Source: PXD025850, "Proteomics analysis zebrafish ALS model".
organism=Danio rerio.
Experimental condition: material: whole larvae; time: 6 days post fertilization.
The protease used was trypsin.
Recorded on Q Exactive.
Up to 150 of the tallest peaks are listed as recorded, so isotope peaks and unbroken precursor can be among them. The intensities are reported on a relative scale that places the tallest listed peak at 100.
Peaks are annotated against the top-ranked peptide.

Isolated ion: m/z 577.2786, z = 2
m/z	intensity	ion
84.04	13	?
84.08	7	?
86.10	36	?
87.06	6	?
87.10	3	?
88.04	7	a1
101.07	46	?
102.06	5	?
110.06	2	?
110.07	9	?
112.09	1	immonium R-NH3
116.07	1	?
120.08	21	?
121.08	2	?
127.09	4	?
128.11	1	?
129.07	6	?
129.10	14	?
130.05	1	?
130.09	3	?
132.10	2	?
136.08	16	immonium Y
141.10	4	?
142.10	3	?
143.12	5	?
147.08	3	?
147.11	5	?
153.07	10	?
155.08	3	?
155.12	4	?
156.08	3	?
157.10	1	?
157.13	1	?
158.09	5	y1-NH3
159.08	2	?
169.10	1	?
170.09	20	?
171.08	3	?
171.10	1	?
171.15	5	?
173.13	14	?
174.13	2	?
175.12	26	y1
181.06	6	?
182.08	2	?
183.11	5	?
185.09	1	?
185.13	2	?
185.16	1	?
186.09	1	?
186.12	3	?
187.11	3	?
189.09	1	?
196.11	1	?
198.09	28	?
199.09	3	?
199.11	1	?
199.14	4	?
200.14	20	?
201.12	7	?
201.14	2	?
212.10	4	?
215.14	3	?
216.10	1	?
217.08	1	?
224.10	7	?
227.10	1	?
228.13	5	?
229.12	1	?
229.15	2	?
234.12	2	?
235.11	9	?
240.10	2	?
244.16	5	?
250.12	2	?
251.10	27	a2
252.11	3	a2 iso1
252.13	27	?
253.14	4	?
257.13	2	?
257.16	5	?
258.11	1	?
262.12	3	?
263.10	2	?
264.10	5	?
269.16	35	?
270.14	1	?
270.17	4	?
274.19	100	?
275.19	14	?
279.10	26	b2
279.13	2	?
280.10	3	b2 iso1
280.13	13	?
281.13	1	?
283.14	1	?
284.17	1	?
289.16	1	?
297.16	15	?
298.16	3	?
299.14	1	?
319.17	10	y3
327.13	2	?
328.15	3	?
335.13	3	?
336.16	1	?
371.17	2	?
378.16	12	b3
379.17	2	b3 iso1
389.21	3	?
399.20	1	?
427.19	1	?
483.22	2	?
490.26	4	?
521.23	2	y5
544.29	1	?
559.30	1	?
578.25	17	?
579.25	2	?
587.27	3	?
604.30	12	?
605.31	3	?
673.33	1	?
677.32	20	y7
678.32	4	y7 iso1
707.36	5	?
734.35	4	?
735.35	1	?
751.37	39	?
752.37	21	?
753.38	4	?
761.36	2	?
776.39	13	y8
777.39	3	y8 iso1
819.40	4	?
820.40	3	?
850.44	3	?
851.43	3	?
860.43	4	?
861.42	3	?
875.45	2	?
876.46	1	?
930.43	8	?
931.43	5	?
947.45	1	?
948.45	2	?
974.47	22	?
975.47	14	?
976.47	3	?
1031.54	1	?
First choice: DYVVVGSDSGR, secure, 99%
Monoisotopic mass: 1152.5411 Da | Error: +1.3 ppm | Matched intensity: 17% | Backbone bonds with an ion: 6 of 10 | Protein: Splicing factor 3B subunit 3 (sf3b3, Q1LVE8) | Species: Danio rerio | Precursor neutral mass: 1152.543 Da | Residues the ladder does not order: D1-Y2, V5-G6, S7-D8, S9-G10